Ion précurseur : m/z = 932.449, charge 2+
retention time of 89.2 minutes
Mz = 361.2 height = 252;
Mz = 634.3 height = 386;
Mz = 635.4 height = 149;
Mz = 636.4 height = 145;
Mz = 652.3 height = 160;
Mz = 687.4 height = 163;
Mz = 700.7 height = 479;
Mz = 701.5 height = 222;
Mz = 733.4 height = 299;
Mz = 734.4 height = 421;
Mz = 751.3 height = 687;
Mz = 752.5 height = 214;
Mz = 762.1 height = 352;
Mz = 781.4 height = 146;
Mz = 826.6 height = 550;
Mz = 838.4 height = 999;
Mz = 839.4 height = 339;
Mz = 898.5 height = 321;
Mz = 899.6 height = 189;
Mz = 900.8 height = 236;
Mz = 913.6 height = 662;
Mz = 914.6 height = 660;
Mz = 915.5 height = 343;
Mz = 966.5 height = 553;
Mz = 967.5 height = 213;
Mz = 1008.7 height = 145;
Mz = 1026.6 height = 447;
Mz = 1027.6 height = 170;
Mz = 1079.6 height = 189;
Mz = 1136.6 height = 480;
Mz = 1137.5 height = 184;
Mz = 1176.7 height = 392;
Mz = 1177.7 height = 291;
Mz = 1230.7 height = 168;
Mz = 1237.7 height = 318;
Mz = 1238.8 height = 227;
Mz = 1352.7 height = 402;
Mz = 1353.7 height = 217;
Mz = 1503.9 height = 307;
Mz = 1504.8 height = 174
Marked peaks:
361.2: y(3)+ +GER
634.3: y(5)+ +C(+71.04)V
781.4: y(6)+ +M(+15.99)
838.4: y(7)+ +G
966.5: y(8)+ +Q
1079.6: y(9)+ +L
1136.6: y(10)+ +G
1237.7: y(11)+ +T
1352.7: y(12)+ +D
733.4: y(13)++ +L
762.1: y(14)++ +G
826.6: y(15)++ +E
898.5: b(9)+
1026.6: b(10)+ +Q
1230.7: b(12)+ +GM(+15.99)
1503.9: b(14)+ +C(+71.04)V
1008.7: b(10)-H2O+
635.4: y(5)+ iso1
839.4: y(7)+ iso1
899.6: b(9)+ iso1
967.5: y(8)+ iso1
1027.6: b(10)+ iso1
1137.5: y(10)+ iso1
1238.8: y(11)+ iso1
1353.7: y(12)+ iso1
1504.8: b(14)+ iso1
Likeliest peptide: VIEGLDTGLQGM(+15.99)C(+71.04)VGER 75%; alternatively something unlisted 25%

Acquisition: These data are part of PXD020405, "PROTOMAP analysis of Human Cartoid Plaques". Taxonomy: Homo sapiens. enzyme=trypsin. Fragment ions were generated by CID. The fragment scans are low resolution (about ±0.5 m/z).